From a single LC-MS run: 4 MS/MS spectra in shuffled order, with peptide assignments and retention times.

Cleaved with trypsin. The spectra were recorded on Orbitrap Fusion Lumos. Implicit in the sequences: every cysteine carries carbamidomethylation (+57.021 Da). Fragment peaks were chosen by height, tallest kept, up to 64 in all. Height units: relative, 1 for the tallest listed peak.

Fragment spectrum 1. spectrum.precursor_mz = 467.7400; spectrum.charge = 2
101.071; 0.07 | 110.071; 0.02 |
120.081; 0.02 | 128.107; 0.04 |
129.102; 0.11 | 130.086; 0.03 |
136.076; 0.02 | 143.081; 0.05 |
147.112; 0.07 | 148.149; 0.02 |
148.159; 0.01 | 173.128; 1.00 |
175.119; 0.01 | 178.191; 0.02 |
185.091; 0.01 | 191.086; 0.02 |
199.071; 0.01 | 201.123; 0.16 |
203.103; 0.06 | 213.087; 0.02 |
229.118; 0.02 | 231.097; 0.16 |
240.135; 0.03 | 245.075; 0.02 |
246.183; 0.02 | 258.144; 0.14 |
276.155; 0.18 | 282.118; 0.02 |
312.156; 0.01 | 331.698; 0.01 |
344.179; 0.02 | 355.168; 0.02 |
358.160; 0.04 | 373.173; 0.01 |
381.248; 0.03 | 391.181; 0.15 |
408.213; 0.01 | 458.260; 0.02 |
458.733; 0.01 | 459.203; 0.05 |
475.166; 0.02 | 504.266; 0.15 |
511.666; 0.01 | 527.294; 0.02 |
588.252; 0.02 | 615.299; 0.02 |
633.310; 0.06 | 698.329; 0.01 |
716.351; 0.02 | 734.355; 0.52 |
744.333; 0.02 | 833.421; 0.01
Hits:
1. TVTEIDEK, 99%
What each peak is: {"173.13": "a2", "734.36": "y6", "276.16": "y2", "201.12": "b2", "231.10": "internal TE", "504.27": "y4", "391.18": "y3", "258.14": "y2-H2O", "129.10": "y1-H2O", "147.11": "y1", "633.31": "y5", "203.10": "internal TE-CO", "358.16": "internal EID", "130.09": "y1-NH3", "213.09": "internal TE-H2O", "615.30": "y5-H2O", "716.35": "y6-H2O", "344.18": "internal TEI", "245.08": "internal DE", "229.12": "internal ID", "833.42": "y7", "373.17": "y3-H2O", "458.73": "precursor-H2O++", "408.21": "y7-H2O++"}
RT (min): 4.5

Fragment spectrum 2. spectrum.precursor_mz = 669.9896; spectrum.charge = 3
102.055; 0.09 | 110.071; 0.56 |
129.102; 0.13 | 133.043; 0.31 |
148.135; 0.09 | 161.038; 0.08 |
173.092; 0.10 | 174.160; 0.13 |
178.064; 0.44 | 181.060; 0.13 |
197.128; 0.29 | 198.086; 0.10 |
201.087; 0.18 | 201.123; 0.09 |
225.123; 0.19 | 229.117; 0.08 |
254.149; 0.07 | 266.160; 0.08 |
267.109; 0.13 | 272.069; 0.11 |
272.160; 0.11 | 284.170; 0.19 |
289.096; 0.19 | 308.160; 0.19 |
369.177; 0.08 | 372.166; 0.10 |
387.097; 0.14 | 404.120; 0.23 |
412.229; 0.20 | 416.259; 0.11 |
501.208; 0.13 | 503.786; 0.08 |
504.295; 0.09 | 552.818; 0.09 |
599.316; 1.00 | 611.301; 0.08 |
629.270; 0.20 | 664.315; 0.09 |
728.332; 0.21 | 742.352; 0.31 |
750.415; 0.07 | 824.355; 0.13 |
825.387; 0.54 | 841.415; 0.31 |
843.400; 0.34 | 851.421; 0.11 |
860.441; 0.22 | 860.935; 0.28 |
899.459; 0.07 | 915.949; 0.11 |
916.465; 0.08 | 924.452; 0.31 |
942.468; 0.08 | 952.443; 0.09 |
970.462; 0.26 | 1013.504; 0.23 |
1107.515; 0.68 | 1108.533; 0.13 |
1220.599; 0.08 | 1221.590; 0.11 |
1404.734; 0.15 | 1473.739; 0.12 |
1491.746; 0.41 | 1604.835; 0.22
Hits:
1. CQDLSALLHELSNDGAHK, 99%
What each peak is: {"1107.52": "y10", "110.07": "imm H", "1491.75": "y14", "133.04": "a1", "924.45": "y17++", "841.42": "y8", "860.94": "y16++ isotope", "970.46": "y9", "404.12": "b3", "1604.84": "y15", "860.44": "y16++", "728.33": "y7", "412.23": "y4", "289.10": "b2", "284.17": "y2", "1404.73": "y13", "387.10": "b3-NH3", "129.10": "y1-H2O", "267.11": "internal HE", "1473.74": "y14-H2O", "915.95": "y17-NH3++", "851.42": "y16-H2O++", "272.16": "internal LSA", "272.07": "b2-NH3", "664.32": "precursor-NH3+++", "952.44": "y9-H2O", "102.06": "imm E", "201.12": "internal LS", "1220.60": "y11", "229.12": "internal DL", "266.16": "y2-H2O", "254.15": "internal LSA-H2O"}
RT (min): 12.2

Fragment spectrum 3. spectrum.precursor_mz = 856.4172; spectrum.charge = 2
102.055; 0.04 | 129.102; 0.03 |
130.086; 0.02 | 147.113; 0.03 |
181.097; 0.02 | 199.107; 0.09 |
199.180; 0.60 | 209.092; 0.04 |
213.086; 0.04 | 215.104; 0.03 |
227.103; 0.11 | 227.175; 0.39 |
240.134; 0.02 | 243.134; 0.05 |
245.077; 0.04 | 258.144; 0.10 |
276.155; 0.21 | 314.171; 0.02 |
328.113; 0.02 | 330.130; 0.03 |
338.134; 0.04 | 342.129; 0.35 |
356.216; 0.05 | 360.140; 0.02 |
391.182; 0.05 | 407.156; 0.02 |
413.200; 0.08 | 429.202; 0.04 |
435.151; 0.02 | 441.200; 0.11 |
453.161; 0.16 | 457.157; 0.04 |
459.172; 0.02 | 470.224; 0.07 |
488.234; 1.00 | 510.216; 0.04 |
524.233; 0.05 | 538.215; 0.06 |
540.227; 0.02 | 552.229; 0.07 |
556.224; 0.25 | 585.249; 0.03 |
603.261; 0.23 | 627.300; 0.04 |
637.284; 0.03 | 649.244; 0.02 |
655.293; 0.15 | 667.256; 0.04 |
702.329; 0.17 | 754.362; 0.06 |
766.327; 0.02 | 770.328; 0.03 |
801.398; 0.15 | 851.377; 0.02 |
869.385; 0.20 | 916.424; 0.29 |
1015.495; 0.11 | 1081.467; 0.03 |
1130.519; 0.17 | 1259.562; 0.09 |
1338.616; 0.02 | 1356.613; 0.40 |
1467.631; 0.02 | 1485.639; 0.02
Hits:
1. LLEPEDVDVVDPDEK, 99%
What each peak is: {"488.23": "y4", "199.18": "a2", "1356.61": "y12", "227.18": "b2", "342.13": "internal PED", "916.42": "y8", "556.22": "internal PEDVD", "603.26": "y5", "276.16": "y2", "702.33": "y6", "1130.52": "y10", "801.40": "y7", "655.29": "internal PEDVDV", "227.10": "internal EP", "441.20": "internal PEDV", "1015.50": "y9", "258.14": "y2-H2O", "199.11": "internal EP-CO", "1259.56": "y11", "470.22": "y4-H2O", "391.18": "y3", "356.22": "b3", "243.13": "internal LE", "209.09": "internal EP-H2O", "102.06": "imm E", "457.16": "internal DPDE", "213.09": "internal DP", "245.08": "internal ED", "585.25": "y5-H2O", "147.11": "y1", "215.10": "internal DV", "129.10": "y1-H2O", "330.13": "internal DVD", "314.17": "internal VDV", "328.11": "internal DPD", "459.17": "internal EDVD", "130.09": "y1-NH3"}
RT (min): 11.8

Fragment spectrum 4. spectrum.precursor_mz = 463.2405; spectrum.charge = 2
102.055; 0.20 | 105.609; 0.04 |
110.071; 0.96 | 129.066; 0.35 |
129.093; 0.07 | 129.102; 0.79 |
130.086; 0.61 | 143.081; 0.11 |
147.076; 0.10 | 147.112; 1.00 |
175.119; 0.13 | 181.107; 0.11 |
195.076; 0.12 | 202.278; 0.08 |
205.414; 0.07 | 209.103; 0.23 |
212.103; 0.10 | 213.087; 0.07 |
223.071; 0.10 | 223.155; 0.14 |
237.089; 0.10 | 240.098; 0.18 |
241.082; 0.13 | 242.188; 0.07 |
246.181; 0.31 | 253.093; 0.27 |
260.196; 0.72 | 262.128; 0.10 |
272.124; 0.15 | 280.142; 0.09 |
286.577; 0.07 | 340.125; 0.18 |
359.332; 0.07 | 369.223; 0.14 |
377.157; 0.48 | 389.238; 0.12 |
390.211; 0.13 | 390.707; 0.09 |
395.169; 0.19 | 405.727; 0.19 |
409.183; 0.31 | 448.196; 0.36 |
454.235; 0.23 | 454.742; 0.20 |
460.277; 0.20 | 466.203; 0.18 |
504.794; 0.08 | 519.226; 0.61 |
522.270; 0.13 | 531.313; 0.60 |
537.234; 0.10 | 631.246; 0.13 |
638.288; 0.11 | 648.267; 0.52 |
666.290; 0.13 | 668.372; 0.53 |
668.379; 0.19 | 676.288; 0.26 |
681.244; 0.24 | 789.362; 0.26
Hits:
1. EQHAAELK, 99%
What each peak is: {"147.11": "y1", "110.07": "imm H", "129.10": "y1-H2O", "260.20": "y2", "519.23": "b5-H2O", "130.09": "y1-NH3", "531.31": "y5", "668.37": "y6", "648.27": "b6-H2O", "377.16": "b3-H2O", "448.20": "b4-H2O", "409.18": "internal HAAE", "454.24": "precursor-H2O++", "209.10": "internal HA", "102.06": "a1", "460.28": "y4", "395.17": "b3", "466.20": "b4", "240.10": "b2-H2O", "272.12": "internal AAE", "390.21": "y7-NH3++", "666.29": "b6", "241.08": "b2-NH3", "389.24": "y3", "638.29": "a6", "181.11": "internal HA-CO", "143.08": "internal AA", "537.23": "b5", "280.14": "internal HAA", "242.19": "y2-H2O"}
RT (min): 2.5